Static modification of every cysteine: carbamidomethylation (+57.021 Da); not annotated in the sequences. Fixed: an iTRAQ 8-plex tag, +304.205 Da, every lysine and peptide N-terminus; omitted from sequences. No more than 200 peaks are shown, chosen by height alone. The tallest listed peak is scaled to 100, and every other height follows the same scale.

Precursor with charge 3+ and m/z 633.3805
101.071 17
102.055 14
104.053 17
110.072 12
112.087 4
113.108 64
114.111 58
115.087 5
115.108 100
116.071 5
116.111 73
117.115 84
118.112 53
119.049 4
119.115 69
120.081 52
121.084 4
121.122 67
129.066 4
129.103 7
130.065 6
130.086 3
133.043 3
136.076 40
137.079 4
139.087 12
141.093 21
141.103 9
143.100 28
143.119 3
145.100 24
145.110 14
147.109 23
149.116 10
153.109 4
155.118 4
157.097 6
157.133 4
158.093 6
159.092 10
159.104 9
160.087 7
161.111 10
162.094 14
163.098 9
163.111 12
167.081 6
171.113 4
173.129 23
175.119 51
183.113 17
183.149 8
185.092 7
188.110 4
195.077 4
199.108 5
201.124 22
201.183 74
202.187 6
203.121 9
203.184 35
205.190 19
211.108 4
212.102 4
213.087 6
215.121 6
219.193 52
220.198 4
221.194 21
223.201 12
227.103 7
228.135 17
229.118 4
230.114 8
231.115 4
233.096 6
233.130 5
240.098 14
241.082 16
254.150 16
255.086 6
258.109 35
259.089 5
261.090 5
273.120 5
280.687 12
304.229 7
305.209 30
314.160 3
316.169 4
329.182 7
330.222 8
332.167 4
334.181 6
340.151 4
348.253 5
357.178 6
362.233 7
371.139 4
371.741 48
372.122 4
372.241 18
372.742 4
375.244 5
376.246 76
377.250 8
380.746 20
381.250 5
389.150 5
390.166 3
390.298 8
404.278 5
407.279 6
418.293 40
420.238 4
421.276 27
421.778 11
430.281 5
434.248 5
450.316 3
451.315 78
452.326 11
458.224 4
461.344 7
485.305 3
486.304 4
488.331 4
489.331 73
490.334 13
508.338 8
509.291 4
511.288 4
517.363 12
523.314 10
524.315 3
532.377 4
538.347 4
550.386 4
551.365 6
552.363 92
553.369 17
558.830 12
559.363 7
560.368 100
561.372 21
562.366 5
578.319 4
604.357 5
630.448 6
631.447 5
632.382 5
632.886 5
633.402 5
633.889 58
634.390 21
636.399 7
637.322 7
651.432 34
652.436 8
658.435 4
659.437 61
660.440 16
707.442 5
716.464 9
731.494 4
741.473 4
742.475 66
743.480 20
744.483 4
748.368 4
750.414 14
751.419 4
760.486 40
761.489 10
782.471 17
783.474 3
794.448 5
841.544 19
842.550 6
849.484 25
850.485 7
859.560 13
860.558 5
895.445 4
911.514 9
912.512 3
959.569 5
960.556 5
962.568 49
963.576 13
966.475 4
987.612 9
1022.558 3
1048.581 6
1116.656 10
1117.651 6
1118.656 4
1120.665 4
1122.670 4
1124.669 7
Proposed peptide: AIAVTVQEMVTK
Confidence: near certain
PTMs: only the fixed ones | Elemental formula: C70[13C]14H148N20[15N]2O24S | Theoretical neutral mass: 1897.1168 Da | Precursor mass error: +1.5 ppm | Explained intensity: 48% | Backbone bonds with an ion: 11 of 11 | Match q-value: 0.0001 | Protein match: Talin-1 (TLN1, Q9Y490)
Assigned peaks:
* 451.32 = y1
* 552.36 = y2
* 651.43 = y3
* 782.47 = y4
* 911.51 = y5
* 376.25 = b1
* 489.33 = b2
* 560.37 = b3
* 659.44 = b4
* 760.49 = b5
* 859.56 = b6
* 987.61 = b7
* 1116.66 = b8
* 511.29 = y6-H2O^2+
* 742.48 = b5-H2O
* 841.54 = b6-H2O
* 348.25 = a1
* 532.38 = a3
* 631.45 = a4
* 329.18 = int(TVQ)
* 357.18 = int(VQE)
* 371.14 = int(QEM-H2O)
* 389.15 = int(QEM)
* 458.22 = int(TVQE)
* 101.07 = Imm-Q
* 102.06 = Imm-E
* 104.05 = Imm-M
* 305.21 = whole tag
* 113.11 = reporter ion
* 114.11 = reporter ion
* 115.11 = reporter ion
* 116.11 = reporter ion
* 117.12 = reporter ion
* 118.11 = reporter ion
* 119.12 = reporter ion
* 121.12 = reporter ion
* 377.25 = b1 13C
* 490.33 = b2 13C
* 553.37 = y2 13C
* 561.37 = b3 13C
* 652.44 = y3 13C
* 660.44 = b4 13C
* 743.48 = b5-H2O 13C
* 744.48 = b5-H2O 13C2
* 761.49 = b5 13C
* 783.47 = y4 13C
* 842.55 = b6-H2O 13C
* 860.56 = b6 13C
* 912.51 = y5 13C
* 1117.65 = b8 13C
* 1118.66 = b8 13C2

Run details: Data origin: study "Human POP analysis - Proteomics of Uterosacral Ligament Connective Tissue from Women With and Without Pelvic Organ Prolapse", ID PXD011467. Source species: Homo sapiens. Sample conditions: material: uterosacral ligament connective tissue. Protease: trypsin. Instrument: Q Exactive.